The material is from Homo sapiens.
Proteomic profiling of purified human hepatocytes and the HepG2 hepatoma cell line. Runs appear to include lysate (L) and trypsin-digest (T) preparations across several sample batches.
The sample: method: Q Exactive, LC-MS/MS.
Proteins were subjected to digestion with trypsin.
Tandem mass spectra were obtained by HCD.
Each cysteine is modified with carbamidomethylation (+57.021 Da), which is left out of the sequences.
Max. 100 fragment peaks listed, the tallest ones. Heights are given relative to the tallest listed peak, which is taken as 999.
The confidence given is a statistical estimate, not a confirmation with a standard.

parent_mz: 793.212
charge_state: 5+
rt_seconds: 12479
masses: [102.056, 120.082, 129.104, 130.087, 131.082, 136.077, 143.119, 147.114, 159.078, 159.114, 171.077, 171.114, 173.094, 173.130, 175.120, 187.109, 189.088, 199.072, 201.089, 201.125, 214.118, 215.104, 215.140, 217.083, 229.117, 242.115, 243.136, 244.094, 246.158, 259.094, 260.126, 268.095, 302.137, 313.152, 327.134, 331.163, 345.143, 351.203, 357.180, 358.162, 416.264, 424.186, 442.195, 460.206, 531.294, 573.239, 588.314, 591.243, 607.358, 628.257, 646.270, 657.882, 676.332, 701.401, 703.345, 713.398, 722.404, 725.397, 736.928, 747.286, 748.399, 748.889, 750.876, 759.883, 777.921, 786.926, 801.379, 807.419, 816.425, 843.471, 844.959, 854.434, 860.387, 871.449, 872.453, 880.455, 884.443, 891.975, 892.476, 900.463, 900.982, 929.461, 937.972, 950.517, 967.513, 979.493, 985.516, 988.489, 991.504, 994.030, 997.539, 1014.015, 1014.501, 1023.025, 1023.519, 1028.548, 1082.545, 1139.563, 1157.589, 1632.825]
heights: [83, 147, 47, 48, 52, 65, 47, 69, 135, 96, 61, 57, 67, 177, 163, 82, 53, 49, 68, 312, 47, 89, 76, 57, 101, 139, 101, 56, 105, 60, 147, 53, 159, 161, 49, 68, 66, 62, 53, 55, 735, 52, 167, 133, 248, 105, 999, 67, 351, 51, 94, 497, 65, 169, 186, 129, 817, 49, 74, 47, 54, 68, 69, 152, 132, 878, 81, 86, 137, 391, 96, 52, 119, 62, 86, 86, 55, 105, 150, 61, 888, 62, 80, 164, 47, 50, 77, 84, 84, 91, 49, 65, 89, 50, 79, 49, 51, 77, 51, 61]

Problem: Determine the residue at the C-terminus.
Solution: R, arginine.

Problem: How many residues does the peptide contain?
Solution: Peptide length = 38 residues.

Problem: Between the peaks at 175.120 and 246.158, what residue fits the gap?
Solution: Between the peaks lies a gap of 71.038, matching alanine (A), for which the residue mass is 71.037.

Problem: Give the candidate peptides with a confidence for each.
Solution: {"TGTAEMSSILEERILGADTSVDLEETGRVLSIGDGIAR": "firm"}

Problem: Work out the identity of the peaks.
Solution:
| m/z | ion |
|---|---|
| 175.120 | y_1 |
| 246.158 | y_2 |
| 416.264 | y_4 |
| 531.294 | y_5 |
| 588.314 | y_6 |
| 701.401 | y_7 |
| 351.203 | y_7²⁺ |
| 607.358 | y_12²⁺ |
| 657.882 | y_13²⁺ |
| 722.404 | y_14²⁺ |
| 786.926 | y_15²⁺ |
| 843.471 | y_16²⁺ |
| 900.982 | y_17²⁺ |
| 950.517 | y_18²⁺ |
| 994.030 | y_19²⁺ |
| 159.078 | b_2 |
| 260.126 | b_3 |
| 331.163 | b_4 |
| 460.206 | b_5 |
| 591.243 | b_6 |
| 703.345 | b_13²⁺ |
| 759.883 | b_14²⁺ |
| 816.425 | b_15²⁺ |
| 880.455 | b_17²⁺ |
| 937.972 | b_18²⁺ |
| 988.489 | b_19²⁺ |
| 713.398 | y_14-H2O²⁺ |
| 777.921 | y_15-H2O²⁺ |
| 891.975 | y_17-H2O²⁺ |
| 892.476 | y_17-NH3²⁺ |
| 985.516 | y_19-NH3²⁺ |
| 1157.589 | y_23-NH3²⁺ |
| 242.115 | b_3-H2O |
| 313.152 | b_4-H2O |
| 442.195 | b_5-H2O |
| 573.239 | b_6-H2O |
| 860.387 | b_9-H2O |
| 750.876 | b_14-H2O²⁺ |
| 807.419 | b_15-H2O²⁺ |
| 871.449 | b_17-H2O²⁺ |
| 929.461 | b_18-NH3²⁺ |
| 979.493 | b_19-H2O²⁺ |
| 131.082 | a_2 |
| 143.119 | internal LG-CO |
| 159.114 | internal SV-CO |
| 171.077 | internal TS-H2O |
| 171.114 | internal LG |
| 173.094 | internal TA |
| 173.130 | internal SI-CO |
| 187.109 | internal SV |
| 189.088 | internal TS |
| 199.072 | internal DT-H2O |
| 201.089 | internal AE |
| 201.125 | internal SI |
| 215.104 | internal VD |
| 215.140 | internal LE-CO |
| 217.083 | internal DT |
| 243.136 | internal LE |
| 244.094 | internal GAD |
| 259.094 | internal EE |
| 302.137 | internal TAE |
| 345.143 | internal GADT |
| 357.180 | internal LGAD |
| 358.162 | internal DLE |
| 102.056 | E immonium |

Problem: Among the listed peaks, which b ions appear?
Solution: b2, b3, b4, b5, b6, b13, b14, b15, b17, b18 and b19.

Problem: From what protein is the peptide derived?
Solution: ATP synthase F(1) complex subunit alpha, mitochondrial (ATP5F1A, P25705), residues 46 to 83.